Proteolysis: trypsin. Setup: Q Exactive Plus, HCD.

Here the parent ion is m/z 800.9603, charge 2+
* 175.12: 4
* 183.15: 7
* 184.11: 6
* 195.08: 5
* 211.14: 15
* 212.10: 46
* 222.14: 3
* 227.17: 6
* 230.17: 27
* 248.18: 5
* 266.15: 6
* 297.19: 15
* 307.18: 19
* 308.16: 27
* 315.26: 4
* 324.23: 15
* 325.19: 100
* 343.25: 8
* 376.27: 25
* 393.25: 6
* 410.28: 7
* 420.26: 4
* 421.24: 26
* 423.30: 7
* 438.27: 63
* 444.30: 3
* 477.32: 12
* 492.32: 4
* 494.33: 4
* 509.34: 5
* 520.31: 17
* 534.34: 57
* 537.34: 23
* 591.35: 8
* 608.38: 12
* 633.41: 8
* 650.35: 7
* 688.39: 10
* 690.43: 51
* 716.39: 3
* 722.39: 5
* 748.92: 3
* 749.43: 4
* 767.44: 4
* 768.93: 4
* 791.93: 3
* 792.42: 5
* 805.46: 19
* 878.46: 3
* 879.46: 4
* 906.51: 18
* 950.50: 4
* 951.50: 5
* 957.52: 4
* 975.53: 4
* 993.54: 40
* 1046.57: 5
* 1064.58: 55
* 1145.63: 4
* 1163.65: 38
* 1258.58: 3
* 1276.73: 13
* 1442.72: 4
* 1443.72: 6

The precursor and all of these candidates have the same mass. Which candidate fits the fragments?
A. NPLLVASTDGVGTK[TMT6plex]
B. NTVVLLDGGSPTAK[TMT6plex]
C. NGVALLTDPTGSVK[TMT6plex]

The answer is A. Per candidate, the matched b and y ions number 16 for A, 1 for B and 1 for C.

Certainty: 99%
Peak identities:
| m/z | ion |
|---|---|
| 183.15 | int PL-CO |
| 184.11 | a2 |
| 195.08 | b2-NH3 |
| 211.14 | int PL |
| 212.10 | b2 |
| 227.17 | int LL |
| 230.17 | whole tag |
| 297.19 | a3 |
| 307.18 | b3-H2O |
| 308.16 | b3-NH3 |
| 324.23 | int PLL |
| 325.19 | b3 |
| 376.27 | y1 |
| 410.28 | a4 |
| 420.26 | b4-H2O |
| 421.24 | b4-NH3 |
| 423.30 | int PLLV |
| 438.27 | b4 |
| 477.32 | y2 |
| 494.33 | int PLLVA |
| 509.34 | a5 |
| 520.31 | b5-NH3 |
| 534.34 | y3 |
| 537.34 | b5 |
| 591.35 | b6-NH3 |
| 608.38 | b6 |
| 633.41 | y4 |
| 690.43 | y5 |
| 805.46 | y6 |
| 906.51 | y7 |
| 975.53 | y8-H2O |
| 993.54 | y8 |
| 1046.57 | y9-H2O |
| 1064.58 | y9 |
| 1145.63 | y10-H2O |
| 1163.65 | y10 |
| 1276.73 | y11 |